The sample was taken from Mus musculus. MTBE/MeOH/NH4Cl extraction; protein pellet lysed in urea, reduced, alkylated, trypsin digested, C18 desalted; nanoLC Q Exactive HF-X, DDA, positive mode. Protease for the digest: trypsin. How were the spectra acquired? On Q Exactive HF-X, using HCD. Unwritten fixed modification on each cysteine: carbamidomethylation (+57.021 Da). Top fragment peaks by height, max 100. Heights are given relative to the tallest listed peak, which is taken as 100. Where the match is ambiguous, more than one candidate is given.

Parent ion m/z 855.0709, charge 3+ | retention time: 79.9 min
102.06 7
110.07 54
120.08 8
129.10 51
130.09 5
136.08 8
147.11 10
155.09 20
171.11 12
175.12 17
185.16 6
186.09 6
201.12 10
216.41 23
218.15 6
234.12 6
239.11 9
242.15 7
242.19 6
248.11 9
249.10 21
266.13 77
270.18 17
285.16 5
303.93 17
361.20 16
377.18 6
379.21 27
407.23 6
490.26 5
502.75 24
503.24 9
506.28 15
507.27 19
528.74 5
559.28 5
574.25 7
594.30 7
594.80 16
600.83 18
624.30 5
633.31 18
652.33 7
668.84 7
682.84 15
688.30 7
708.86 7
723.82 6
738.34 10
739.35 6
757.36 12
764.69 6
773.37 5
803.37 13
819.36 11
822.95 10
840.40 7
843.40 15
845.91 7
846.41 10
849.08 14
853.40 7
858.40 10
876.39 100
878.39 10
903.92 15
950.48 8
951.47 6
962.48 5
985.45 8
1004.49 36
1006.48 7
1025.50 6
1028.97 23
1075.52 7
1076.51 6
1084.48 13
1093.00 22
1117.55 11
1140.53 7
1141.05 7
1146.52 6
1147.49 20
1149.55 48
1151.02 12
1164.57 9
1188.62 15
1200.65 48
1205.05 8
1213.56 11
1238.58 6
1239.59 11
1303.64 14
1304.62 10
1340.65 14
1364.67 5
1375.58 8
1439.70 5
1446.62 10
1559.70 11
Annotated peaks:
mz,ion
102.06,imm. E
110.07,imm. H
136.08,imm. Y
175.12,y1
201.12,SL internal
242.15,QI internal
242.19,LK internal
248.11,b2-H2O
249.10,b2-NH3
266.13,b2
361.20,b3-H2O
379.21,b3
502.75,y9++
506.28,y4
507.27,b4
559.28,y10++
574.25,b9++
594.30,b5
594.80,y11++
652.33,y12++
688.30,b11++
708.86,y13++
723.82,b12++
739.35,b6-H2O
757.36,b6
773.37,y14++
819.36,y7
840.40,b7-H2O
849.08,precursor-H2O+++
853.40,y15++
858.40,b7
876.39,y8
903.92,y16++
985.45,y17++
1004.49,y9
1028.97,y18++
1084.48,y19-NH3++
1093.00,y19++
1117.55,y10
1140.53,y20-H2O++
1141.05,y20-NH3++
1147.49,b9
1149.55,y20++
1188.62,y11
1205.05,y21-NH3++
1213.56,y21++
1303.64,y12
1375.58,b11
1446.62,b12
1559.70,b13
Proposed sequence: HQIQSYTCEIDALKGTN[-17.0265]DSLMR
P(correct): 70%
Other candidates: -